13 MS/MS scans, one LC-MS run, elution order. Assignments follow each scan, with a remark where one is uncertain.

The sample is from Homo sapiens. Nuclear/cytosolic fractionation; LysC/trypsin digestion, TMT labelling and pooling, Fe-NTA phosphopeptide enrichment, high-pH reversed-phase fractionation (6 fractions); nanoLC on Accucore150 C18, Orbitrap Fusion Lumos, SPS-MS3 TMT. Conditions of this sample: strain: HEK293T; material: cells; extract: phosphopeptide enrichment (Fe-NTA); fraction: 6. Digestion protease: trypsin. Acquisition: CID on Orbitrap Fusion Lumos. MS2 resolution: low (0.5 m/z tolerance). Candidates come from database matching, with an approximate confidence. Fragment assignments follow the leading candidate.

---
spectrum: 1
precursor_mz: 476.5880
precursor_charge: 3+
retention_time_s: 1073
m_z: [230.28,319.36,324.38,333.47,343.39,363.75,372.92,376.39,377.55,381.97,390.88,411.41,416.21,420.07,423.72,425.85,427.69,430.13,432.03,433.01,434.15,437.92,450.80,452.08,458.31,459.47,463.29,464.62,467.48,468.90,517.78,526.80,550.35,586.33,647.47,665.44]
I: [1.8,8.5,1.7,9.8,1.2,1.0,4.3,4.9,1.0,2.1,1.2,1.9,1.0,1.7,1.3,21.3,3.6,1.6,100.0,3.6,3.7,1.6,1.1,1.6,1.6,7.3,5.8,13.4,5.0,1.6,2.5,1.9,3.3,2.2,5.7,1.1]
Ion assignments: 463.29 y2, 647.47 y4, 376.39 y1, 372.92 y5++, 550.35 y3, 517.78 b8-H2O++, 586.33 b4-H3PO4, 377.55 y1 isotope
Candidates:
1) (tmt)-SLSS(ph)PPSSK(tmt) - likely
2) (tmt)-SLS(ph)SPPSSK(tmt) - unlikely
Protein: Nuclear factor 1 B-type (NFIB, O00712); Species: Homo sapiens

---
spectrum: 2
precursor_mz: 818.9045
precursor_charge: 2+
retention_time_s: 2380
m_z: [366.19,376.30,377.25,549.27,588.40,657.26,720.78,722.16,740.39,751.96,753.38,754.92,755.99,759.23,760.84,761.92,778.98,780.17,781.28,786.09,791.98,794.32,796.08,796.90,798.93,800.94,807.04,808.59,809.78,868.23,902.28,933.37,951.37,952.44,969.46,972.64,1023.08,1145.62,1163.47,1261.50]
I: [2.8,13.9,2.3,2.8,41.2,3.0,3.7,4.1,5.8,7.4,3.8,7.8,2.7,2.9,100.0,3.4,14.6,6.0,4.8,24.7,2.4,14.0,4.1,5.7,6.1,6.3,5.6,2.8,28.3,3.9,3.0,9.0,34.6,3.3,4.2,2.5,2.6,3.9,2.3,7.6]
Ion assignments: 588.40 y3, 951.37 b7-H3PO4, 809.78 p-H2O++, 376.30 y1, 1261.50 b9, 969.46 y6-H2O, 868.23 b6, 753.38 a5, 952.44 b7-H3PO4 isotope, 549.27 b3, 1163.47 b9-H3PO4
Candidates:
1) (tmt)-FTATMST(ph)PDK(tmt) - probable
2) (tmt)-FTATMS(ph)TPDK(tmt) - unlikely
Matched intensity: 36%; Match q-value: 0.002; Protein: Protein lin-9 homolog (LIN9, Q5TKA1); Species: Homo sapiens

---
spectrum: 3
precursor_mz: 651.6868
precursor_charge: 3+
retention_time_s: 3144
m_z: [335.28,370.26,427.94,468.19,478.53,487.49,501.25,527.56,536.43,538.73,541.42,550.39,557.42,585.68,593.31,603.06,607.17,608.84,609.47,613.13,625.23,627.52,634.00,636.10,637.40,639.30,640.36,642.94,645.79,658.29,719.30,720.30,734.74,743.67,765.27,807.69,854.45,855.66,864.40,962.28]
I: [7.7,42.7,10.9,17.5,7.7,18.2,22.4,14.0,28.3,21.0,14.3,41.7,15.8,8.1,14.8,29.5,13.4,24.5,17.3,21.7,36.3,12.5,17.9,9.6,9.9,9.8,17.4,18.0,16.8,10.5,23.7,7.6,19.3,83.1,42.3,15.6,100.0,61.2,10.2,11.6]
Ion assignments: 854.45 y8, 743.67 y15++, 370.26 b2-H3PO4, 550.39 b9++, 608.84 y12++, 719.30 b5-H2O, 501.25 b9-H3PO4++, 642.94 b12-H3PO4++, 468.19 b2, 645.79 p-H2O+++, 541.42 b9-H2O++, 962.28 b8, 427.94 y8++, 658.29 y6, 864.40 b8-H3PO4, 639.30 b5-H3PO4 or b11-H2O++, 636.10 b4
Candidates:
1) (tmt)-AS(ph)PATPAGHPVSGLLLR - confident
Matched intensity: 51%; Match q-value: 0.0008; Protein: Fibrosin-1-like protein (FBRSL1, Q9HCM7); Species: Homo sapiens

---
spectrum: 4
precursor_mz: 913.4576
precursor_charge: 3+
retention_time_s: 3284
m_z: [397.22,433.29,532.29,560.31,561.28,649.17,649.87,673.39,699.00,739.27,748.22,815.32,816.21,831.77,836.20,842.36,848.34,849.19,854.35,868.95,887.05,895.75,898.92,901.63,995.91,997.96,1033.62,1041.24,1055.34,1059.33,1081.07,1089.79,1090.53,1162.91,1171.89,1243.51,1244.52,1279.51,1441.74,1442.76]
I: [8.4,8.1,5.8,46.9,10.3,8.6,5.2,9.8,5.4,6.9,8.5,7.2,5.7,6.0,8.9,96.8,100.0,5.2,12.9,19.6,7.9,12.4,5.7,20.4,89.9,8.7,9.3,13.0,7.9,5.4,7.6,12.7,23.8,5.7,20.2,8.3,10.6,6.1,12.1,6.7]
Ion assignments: 848.34 b6-H3PO4, 560.31 y3, 1171.89 y20++, 1041.24 b18-H3PO4++, 1089.79 b19-H3PO4++ or b18++, 1441.74 y12, 561.28 y3 isotope, 673.39 y4, 1033.62 b17++, 997.96 b16++, 649.17 b9++ or b10-H3PO4++, 748.22 b11++ or b12-H3PO4++, 397.22 b1, 1243.51 y10, 1081.07 b18-H2O++, 739.27 b11-H2O++, 1442.76 y12 isotope, 1279.51 b9-H2O, 1059.33 b7, 849.19 b6-H3PO4 isotope
Candidates:
1) (tmt)-S(ph)PSTTYLHTPTPSEDAAIPSK(tmt) - possible
2) (tmt)-SPSTTYLHT(ph)PTPSEDAAIPSK(tmt) - unlikely
3) (tmt)-SPS(ph)TTYLHTPTPSEDAAIPSK(tmt) - unlikely
4) (tmt)-SPSTT(ph)YLHTPTPSEDAAIPSK(tmt) - unlikely

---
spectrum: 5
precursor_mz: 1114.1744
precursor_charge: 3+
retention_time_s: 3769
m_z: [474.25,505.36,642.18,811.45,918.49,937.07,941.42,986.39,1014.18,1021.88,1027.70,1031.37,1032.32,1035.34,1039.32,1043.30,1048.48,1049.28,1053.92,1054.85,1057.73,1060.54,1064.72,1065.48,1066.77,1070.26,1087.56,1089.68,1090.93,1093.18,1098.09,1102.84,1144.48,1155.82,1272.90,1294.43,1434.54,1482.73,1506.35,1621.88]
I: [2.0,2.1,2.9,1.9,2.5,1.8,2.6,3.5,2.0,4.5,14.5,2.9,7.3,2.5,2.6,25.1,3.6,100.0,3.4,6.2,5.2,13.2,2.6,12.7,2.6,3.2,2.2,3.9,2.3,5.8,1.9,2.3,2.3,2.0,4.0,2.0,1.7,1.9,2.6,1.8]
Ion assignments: 1070.26 y7, 642.18 y3, 1031.37 b8, 941.42 y6, 918.49 b7, 1144.48 b9, 505.36 y2
Candidates:
1) (tmt)-VQSGM(ox)GLILQGYES(ph)GS(ph)EEEGEIHEK(tmt) - probable
Matched intensity: 7%; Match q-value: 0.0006; Protein: Serine/threonine-protein kinase PRP4 homolog (PRP4K, Q13523); Species: Homo sapiens

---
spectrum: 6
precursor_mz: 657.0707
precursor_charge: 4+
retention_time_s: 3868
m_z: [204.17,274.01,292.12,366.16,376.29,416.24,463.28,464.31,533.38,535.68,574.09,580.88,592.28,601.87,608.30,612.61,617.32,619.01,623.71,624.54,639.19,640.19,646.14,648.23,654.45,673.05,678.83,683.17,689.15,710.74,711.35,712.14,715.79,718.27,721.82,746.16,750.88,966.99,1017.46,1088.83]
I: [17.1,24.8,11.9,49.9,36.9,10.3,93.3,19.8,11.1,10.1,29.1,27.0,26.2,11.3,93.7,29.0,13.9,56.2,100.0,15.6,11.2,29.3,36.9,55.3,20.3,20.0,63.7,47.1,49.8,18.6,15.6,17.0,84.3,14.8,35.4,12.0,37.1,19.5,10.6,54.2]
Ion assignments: 608.30 b3, 463.28 y2, 376.29 y1, 580.88 b9-H2O++, 592.28 y3, 654.45 b10++, 464.31 y2 isotope, 966.99 b15++, 710.74 b11++, 533.38 b8++, 1017.46 b16++
Candidates:
1) (tmt)-QLHLEGASLELS(ph)DDDTESK(tmt) - possible
2) (tmt)-QLHLEGASLELSDDDT(ph)ESK(tmt) - unlikely
3) (tmt)-QLHLEGAS(ph)LELSDDDTESK(tmt) - unlikely
Protein: Myosin-10 (MYH10, P35580); Species: Homo sapiens

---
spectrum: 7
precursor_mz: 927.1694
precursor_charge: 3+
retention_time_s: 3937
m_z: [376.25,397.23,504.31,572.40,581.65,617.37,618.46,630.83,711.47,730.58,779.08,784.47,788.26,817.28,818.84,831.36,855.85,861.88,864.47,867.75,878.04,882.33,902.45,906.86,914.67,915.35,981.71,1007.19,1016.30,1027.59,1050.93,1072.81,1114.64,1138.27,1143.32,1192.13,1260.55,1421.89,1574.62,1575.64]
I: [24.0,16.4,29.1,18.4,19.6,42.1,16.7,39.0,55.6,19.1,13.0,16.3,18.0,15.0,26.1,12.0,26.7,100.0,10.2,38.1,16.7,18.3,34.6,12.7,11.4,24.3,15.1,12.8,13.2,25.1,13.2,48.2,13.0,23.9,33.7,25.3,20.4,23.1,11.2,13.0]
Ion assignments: 711.47 y12++, 630.83 b8-H3PO4++, 1143.32 y19-H3PO4++ or y18++, 1192.13 y19++, 1027.59 y8, 376.25 y1, 1421.89 y12, 1260.55 b8-H3PO4, 572.40 y3, 397.23 b1, 784.47 b11-H3PO4++, 1114.64 y9, 831.36 y6
Candidates:
1) (tmt)-S(ph)PSGPVK(tmt)S(ph)PPLSPVGTTPVK(tmt) - likely
2) (tmt)-S(ph)PS(ph)GPVK(tmt)SPPLSPVGTTPVK(tmt) - unlikely
3) (tmt)-SPS(ph)GPVK(tmt)S(ph)PPLSPVGTTPVK(tmt) - unlikely
Protein: Ashwin (C2orf49, Q9BVC5); Species: Homo sapiens

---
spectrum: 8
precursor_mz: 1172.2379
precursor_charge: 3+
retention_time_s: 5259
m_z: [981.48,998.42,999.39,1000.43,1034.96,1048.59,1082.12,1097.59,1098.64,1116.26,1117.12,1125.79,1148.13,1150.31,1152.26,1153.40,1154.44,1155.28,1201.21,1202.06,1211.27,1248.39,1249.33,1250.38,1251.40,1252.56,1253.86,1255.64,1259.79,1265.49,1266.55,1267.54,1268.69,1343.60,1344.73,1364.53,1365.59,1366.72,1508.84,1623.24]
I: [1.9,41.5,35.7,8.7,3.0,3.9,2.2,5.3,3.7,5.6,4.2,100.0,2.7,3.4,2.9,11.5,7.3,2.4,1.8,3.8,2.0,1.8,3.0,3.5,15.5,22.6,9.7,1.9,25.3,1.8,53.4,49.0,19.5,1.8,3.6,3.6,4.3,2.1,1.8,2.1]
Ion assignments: 1266.55 b10, 1267.54 b10 isotope, 998.42 y10, 1252.56 y26++, 1153.40 b9, 1154.44 b9 isotope, 1097.59 y11, 1098.64 y11 isotope, 1255.64 y13
Candidates:
1) (tmt)-QSS(ph)PSTNAALPGPPAQLMDSSAVPGTALGTEPR - possible
2) (tmt)-QS(ph)SPSTNAALPGPPAQLMDSSAVPGTALGTEPR - unlikely
3) (tmt)-QSSPS(ph)TNAALPGPPAQLMDSSAVPGTALGTEPR - unlikely
4) (tmt)-QSSPST(ph)NAALPGPPAQLMDSSAVPGTALGTEPR - unlikely
Protein: Helicase ARIP4 (RAD54L2, Q9Y4B4); Species: Homo sapiens

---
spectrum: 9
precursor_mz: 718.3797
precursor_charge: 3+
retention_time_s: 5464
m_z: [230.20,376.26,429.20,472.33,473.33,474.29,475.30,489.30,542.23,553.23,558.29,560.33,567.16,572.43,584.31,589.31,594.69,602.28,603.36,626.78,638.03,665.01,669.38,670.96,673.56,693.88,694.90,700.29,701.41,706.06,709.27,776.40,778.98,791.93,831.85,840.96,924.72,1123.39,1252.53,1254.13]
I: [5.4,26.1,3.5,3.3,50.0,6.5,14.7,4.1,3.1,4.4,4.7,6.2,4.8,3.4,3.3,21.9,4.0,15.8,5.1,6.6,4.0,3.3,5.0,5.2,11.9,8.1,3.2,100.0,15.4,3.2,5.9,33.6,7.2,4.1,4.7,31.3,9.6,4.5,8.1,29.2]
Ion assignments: 473.33 y2, 776.40 b12++, 840.96 b13++, 376.26 y1, 602.28 y3, 673.56 y9++, 1252.53 b10, 626.78 b10++, 474.29 y2 isotope, 670.96 b11-H3PO4++, 603.36 y3 isotope, 567.16 b3, 831.85 b13-H2O++, 1123.39 b9, 553.23 b9-H2O++, 791.93 b13-H3PO4++, 572.43 y7++, 584.31 y3-H2O
Candidates:
1) (tmt)-GS(ph)LPSGTTIEWLEPK(tmt) - likely
2) (tmt)-GSLPS(ph)GTTIEWLEPK(tmt) - unlikely
Protein: Oxysterol-binding protein-related protein 11 (OSBPL11, Q9BXB4); Species: Homo sapiens

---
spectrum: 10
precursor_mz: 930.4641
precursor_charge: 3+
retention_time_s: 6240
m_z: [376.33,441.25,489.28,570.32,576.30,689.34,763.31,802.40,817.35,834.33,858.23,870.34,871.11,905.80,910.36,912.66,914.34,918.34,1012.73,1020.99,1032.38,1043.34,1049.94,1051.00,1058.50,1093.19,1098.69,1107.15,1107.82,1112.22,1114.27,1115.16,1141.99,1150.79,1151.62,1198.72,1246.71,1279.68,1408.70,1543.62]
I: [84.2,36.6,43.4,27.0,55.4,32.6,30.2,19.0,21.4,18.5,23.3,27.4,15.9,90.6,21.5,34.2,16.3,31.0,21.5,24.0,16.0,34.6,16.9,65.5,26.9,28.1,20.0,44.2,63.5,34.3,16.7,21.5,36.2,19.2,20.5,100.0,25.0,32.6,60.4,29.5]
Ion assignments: 1198.72 b22-H2O++, 376.33 y1, 1051.00 b19++, 1107.82 b20++, 576.30 y3, 489.28 y2, 1141.99 b21-H2O++, 1043.34 b8, 689.34 y4, 763.31 b14-H2O++, 1543.62 b14, 870.34 b16-H2O++, 1058.50 b20-H3PO4++, 1246.71 y9, 1098.69 b20-H2O++, 1150.79 b21++, 802.40 y5, 1114.27 b9, 914.34 b7
Candidates:
1) (tmt)-SASS(ph)NSAEAGGDTVTLDDILSLK(tmt) - unlikely
2) (tmt)-SAS(ph)SNSAEAGGDTVTLDDILSLK(tmt) - unlikely
3) (tmt)-SASSNS(ph)AEAGGDTVTLDDILSLK(tmt) - unlikely
4) (tmt)-SASSNSAEAGGDT(ph)VTLDDILSLK(tmt) - unlikely

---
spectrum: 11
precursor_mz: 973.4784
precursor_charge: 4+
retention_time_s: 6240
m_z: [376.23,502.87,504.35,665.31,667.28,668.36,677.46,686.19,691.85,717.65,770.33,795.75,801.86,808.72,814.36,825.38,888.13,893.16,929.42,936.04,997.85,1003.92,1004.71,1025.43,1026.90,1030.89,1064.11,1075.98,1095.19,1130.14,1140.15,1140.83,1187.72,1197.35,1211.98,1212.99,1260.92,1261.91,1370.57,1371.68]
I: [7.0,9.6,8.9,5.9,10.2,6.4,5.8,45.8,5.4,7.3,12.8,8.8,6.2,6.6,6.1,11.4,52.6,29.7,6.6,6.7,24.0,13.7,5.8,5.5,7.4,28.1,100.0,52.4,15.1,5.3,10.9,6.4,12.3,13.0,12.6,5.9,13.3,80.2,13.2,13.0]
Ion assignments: 1075.98 b14++, 686.19 y9++, 997.85 b12++, 1260.92 b18-H3PO4++ or b17++, 1370.57 y9, 1371.68 y9 isotope, 1211.98 b17-H3PO4++, 1187.72 b16-H2O++, 1140.15 b15++, 667.28 y3, 504.35 y2, 1026.90 b14-H3PO4++, 376.23 y1, 929.42 y5, 814.36 y4, 1025.43 b7-NH3
Candidates:
1) (tmt)-DVLDIEQFS(ph)T(ph)VK(tmt)GVELEPTDQDFYQK(tmt) - probable
Matched intensity: 36%; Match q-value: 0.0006; Protein: G protein-coupled receptor kinase 6 (GRK6, P43250); Species: Homo sapiens

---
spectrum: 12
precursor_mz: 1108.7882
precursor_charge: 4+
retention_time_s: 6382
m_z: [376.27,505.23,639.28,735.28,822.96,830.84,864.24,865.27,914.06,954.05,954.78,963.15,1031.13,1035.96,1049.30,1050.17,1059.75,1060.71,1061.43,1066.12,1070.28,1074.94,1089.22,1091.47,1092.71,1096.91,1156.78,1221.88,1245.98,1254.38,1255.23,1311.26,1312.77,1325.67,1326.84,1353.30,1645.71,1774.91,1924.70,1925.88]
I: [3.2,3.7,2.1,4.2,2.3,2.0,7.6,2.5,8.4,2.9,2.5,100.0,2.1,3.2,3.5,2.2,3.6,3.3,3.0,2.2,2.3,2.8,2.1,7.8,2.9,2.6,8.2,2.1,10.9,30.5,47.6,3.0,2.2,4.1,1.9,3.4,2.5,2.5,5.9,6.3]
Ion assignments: 963.15 b14++, 1254.38 y20++, 1245.98 y20-NH3++ or y20-H2O++, 914.06 b14-H3PO4++, 1156.78 y18++, 1091.47 y7, 864.24 y5, 1925.88 b14 isotope, 1924.70 b14, 735.28 y4, 1325.67 b9, 505.23 y2, 1049.30 b7, 376.27 y1, 1311.26 y21++, 1074.94 y17++, 865.27 y5 isotope, 1050.17 b7 isotope, 1066.12 y17-H2O++, 639.28 b4-H3PO4, 1326.84 b9 isotope
Candidates:
1) (tmt)-LNLS(ph)PSQYINEENLPVYPDEINSSDSINIETEEK(tmt) - likely
2) (tmt)-LNLSPS(ph)QYINEENLPVYPDEINSSDSINIETEEK(tmt) - unlikely
Protein: Outer kinetochore KNL1 complex subunit KNL1 (KNL1, Q8NG31); Species: Homo sapiens

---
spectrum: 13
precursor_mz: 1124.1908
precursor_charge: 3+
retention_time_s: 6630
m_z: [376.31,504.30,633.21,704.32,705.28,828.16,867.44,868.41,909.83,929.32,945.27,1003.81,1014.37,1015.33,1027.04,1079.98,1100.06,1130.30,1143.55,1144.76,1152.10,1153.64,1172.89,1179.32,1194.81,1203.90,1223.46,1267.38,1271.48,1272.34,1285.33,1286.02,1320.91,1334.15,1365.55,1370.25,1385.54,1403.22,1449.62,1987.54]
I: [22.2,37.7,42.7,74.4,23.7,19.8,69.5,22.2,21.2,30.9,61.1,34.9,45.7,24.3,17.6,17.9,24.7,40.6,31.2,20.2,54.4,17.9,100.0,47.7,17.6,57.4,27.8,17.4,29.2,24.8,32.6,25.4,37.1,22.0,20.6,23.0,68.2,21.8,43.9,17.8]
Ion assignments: 1172.89 y19++, 704.32 y4, 867.44 y5, 1385.54 b25-H3PO4++, 945.27 b18-H3PO4++, 1203.90 b22-H3PO4++, 1179.32 b21++, 1014.37 y6, 1449.62 b26-H3PO4++, 633.21 y3, 1130.30 b21-H3PO4++, 504.30 y2, 1320.91 b24-H3PO4++, 1003.81 y16++, 1285.33 b23-H3PO4++, 1143.55 y7, 929.32 b8-H3PO4, 1271.48 y8, 1223.46 y20++, 1272.34 y8 isotope, 1015.33 y6 isotope, 705.28 y4 isotope, 868.41 y5 isotope, 376.31 y1, 1334.15 b23++, 909.83 b17-H3PO4++, 1365.55 b11, 828.16 b7-H3PO4, 1267.38 b11-H3PO4
Candidates:
1) (ac)-S(ph)DLEDDETPQLSAHALAALQEFYAEQK(tmt) - probable
2) (ac)-SDLEDDET(ph)PQLSAHALAALQEFYAEQK(tmt) - unlikely
Matched intensity: 81%; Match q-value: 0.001; Protein: EEF1A lysine methyltransferase 1 (EEF1AKMT1, Q8WVE0); Species: Homo sapiens